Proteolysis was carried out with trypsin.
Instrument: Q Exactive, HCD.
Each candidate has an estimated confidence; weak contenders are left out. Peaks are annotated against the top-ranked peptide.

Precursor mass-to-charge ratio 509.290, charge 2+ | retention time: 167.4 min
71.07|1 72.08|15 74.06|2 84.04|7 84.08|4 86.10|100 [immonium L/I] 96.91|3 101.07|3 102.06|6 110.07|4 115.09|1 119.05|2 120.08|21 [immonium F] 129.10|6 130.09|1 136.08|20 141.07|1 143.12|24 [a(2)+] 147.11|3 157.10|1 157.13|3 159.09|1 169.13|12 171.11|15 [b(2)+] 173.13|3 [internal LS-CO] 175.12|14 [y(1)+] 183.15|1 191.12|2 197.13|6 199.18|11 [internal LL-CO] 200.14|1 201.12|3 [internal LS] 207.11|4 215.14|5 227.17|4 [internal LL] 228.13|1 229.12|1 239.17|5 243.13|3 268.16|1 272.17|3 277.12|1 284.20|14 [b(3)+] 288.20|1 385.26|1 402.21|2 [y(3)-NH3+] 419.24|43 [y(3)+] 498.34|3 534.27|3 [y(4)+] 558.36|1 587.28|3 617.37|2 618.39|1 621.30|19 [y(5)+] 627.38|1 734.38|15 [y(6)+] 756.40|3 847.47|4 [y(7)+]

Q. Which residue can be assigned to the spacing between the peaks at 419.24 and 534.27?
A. The match is aspartate (D): gap 115.03, residue mass 115.03.

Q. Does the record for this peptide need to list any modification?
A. None to report.

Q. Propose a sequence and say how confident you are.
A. GLLLSDPFR
ID confidence: 0.99